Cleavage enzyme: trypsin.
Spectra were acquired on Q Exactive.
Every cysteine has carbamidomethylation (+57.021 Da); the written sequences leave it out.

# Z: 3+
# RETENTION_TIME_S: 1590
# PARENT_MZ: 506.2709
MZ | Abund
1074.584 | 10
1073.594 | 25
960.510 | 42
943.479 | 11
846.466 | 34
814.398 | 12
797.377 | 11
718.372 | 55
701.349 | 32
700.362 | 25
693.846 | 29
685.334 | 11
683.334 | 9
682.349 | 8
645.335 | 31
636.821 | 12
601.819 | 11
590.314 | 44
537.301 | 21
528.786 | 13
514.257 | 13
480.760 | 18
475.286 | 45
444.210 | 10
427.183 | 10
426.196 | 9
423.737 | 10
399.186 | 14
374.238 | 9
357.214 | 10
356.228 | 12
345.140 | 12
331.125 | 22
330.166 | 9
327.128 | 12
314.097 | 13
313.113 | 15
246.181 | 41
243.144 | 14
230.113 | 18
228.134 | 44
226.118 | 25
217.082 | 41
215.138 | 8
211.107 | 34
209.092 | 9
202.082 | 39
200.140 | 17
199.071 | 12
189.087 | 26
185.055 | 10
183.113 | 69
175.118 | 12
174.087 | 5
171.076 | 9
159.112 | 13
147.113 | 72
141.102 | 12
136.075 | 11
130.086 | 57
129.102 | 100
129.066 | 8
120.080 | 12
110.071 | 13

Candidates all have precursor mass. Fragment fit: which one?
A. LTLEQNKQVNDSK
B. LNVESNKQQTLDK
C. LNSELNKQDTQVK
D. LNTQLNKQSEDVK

Answer: C

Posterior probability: 99%
Explained peaks: 147.11 is y1 | 246.18 is y2 | 374.24 is y3 | 475.29 is y4 | 590.31 is y5 | 718.37 is y6 | 846.47 is y7 | 423.74 is y7++ | 960.51 is y8 | 480.76 is y8++ | 1073.59 is y9 | 537.30 is y9++ | 601.82 is y10++ | 645.34 is y11++ | 228.13 is b2 | 444.21 is b4 | 129.10 is y1-H2O | 130.09 is y1-NH3 | 356.23 is y3-H2O | 357.21 is y3-NH3 | 700.36 is y6-H2O | 701.35 is y6-NH3 | 943.48 is y8-NH3 | 528.79 is y9-NH3++ | 636.82 is y11-NH3++ | 693.85 is y12-NH3++ | 211.11 is b2-NH3 | 426.20 is b4-H2O | 427.18 is b4-NH3 | 200.14 is a2 | 174.09 is internal NS-CO | 189.09 is internal SE-CO | 199.07 is internal SE-H2O | 202.08 is internal NS | 217.08 is internal SE | 230.11 is internal TQ | 243.14 is internal NK | 313.11 is internal NSE-H2O | 327.13 is internal QDT-H2O | 330.17 is internal SEL | 331.13 is internal NSE | 345.14 is internal QDT